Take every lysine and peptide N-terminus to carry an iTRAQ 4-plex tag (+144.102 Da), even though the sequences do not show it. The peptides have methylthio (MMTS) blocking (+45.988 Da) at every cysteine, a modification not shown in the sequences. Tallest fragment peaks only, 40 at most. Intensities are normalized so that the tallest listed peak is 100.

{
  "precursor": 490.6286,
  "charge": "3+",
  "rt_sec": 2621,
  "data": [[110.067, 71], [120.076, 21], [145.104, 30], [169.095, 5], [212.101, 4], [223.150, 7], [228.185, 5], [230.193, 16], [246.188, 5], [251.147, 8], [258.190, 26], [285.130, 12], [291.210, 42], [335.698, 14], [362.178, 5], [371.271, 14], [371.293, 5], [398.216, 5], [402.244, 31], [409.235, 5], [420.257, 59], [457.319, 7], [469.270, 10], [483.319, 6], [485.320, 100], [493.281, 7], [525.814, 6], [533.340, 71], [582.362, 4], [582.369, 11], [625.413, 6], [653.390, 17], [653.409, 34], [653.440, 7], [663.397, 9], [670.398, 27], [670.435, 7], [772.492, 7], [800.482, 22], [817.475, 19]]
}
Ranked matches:
- IINPAFHLEK (high)
- IINPAFHIEK (very low)
Elemental formula: C64[13C]6H112N16[15N]2O16 | Matched intensity: 68% | Precursor neutral mass: 1468.864 Da | Order not fixed by the main ion series: none
Assignments (best match):
b3 485.320
y3 533.340
y2 420.257
y1 291.210
b5 653.409
y2-H2O 402.244
y4 670.398
b1 258.190
b6 800.482
y5 817.475
y4++ 335.698
b2 371.271
b4 582.369
b7++ 469.270
y7++ 493.281
a3 457.319
a5 625.413
b8++ 525.814
internal FHL 398.216
internal PA 169.095
y5++ 409.235
internal NP 212.101

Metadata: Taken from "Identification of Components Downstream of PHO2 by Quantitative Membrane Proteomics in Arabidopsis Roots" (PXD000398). The sample originates from Arabidopsis thaliana. The study searched for proteins downstream of the ubiquitin-conjugating enzyme PHO2 in Arabidopsis roots. It used iTRAQ-labelled quantitative membrane proteomics, comparing wild type and the pho2 mutant under two phosphate growth conditions, with SCX-fractionated replicate sets. Conditions of this sample: material: root; fraction: SCX fraction 48. Enzyme used for proteolysis: trypsin. The peptides were measured on TripleTOF 5600.